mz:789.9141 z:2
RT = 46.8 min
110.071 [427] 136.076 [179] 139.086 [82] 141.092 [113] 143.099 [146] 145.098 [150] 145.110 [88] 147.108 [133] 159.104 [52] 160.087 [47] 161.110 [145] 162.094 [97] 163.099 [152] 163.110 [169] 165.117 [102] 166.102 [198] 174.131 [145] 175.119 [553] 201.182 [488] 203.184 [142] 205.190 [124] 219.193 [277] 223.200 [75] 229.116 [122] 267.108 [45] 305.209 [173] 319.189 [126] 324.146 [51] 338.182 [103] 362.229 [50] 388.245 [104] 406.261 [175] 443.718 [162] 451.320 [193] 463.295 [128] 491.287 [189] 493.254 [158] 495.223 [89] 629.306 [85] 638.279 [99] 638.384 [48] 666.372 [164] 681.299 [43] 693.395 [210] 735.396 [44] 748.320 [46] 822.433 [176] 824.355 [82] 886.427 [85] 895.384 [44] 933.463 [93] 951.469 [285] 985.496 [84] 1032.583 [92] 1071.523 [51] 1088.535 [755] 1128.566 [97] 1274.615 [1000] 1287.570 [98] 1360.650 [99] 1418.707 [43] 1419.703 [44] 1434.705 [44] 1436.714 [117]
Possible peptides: {"(itraq8)-WHEEVE(me)IYR": "90%"}
Modifications: an iTRAQ 8-plex tag on the N-terminus and methylation on E6
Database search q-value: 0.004
Taxon: Bos taurus
Measured neutral mass: 1577.814 Da
Residues the ladder does not order: none
Assignments:
110.071 [427][imm(H)] 136.076 [179][imm(Y)] 139.086 [82][n/a] 141.092 [113][n/a] 143.099 [146][n/a] 145.098 [150][n/a] 145.110 [88][n/a] 147.108 [133][n/a] 159.104 [52][n/a] 160.087 [47][n/a] 161.110 [145][n/a] 162.094 [97][n/a] 163.099 [152][n/a] 163.110 [169][n/a] 165.117 [102][n/a] 166.102 [198][n/a] 174.131 [145][n/a] 175.119 [553][y1] 201.182 [488][n/a] 203.184 [142][n/a] 205.190 [124][n/a] 219.193 [277][n/a] 223.200 [75][n/a] 229.116 [122][n/a] 267.108 [45][n/a] 305.209 [173][cleaved tag] 319.189 [126][n/a] 324.146 [51][n/a] 338.182 [103][y2] 362.229 [50][n/a] 388.245 [104][n/a] 406.261 [175][n/a] 443.718 [162][b4²⁺] 451.320 [193][n/a] 463.295 [128][a1] 491.287 [189][b1] 493.254 [158][b5²⁺] 495.223 [89][n/a] 629.306 [85][n/a] 638.279 [99][n/a] 638.384 [48][n/a] 666.372 [164][n/a] 681.299 [43][n/a] 693.395 [210][y5] 735.396 [44][n/a] 748.320 [46][n/a] 822.433 [176][y6] 824.355 [82][n/a] 886.427 [85][b4] 895.384 [44][n/a] 933.463 [93][y7-H2O] 951.469 [285][y7] 985.496 [84][b5] 1032.583 [92][n/a] 1071.523 [51][y8-NH3] 1088.535 [755][y8] 1128.566 [97][b6] 1274.615 [1000][n/a] 1287.570 [98][n/a] 1360.650 [99][n/a] 1418.707 [43][n/a] 1419.703 [44][n/a] 1434.705 [44][n/a] 1436.714 [117][n/a]

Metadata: The origin of the sample is Bos taurus. The enzyme used for digestion was trypsin. The mass spectrometer used was LTQ Orbitrap, with HCD as the fragmentation method.